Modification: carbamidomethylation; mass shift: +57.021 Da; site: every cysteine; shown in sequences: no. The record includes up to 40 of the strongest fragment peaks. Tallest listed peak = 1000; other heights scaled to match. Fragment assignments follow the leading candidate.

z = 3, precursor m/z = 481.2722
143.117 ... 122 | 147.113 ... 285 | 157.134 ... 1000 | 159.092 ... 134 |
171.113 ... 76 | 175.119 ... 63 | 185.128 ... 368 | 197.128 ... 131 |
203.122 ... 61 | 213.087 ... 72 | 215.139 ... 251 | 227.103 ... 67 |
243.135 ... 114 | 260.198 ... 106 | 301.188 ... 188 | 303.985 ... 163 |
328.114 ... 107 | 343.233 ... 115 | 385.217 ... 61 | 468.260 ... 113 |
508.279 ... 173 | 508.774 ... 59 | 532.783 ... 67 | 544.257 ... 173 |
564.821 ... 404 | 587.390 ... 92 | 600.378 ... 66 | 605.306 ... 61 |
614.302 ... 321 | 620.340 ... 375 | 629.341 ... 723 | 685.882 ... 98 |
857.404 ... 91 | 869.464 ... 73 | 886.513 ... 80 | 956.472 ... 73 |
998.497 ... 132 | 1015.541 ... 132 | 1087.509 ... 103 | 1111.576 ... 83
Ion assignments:
- 147.11: y1
- 157.13: a2
- 185.13: b2
- 215.14: internal LE-CO
- 243.14: internal LE
- 260.20: y2
- 385.22: internal DRL
- 508.28: y8++
- 564.82: y9++
- 620.34: y10-H2O++
- 629.34: y10++
- 685.88: y11++
- 886.51: y7
- 1015.54: y8
Rank 1: ALELENDRLQLK
P(correct): 99%
Modified residues: none
Theoretical neutral mass: 1440.7936 Da
Mass error: +0.8 ppm
Bond coverage: 7 of 11
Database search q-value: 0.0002
Source protein: Lamin-B2 (LMNB2, F1MJI7)
Protein positions: 70-81
Species: Bos taurus
Measured neutral mass: 1440.795 Da

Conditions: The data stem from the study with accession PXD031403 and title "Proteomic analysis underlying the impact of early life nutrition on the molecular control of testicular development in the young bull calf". Organism(s): Bos taurus. Digestion protease: trypsin. MS/MS on Q Exactive, fragmentation by HCD.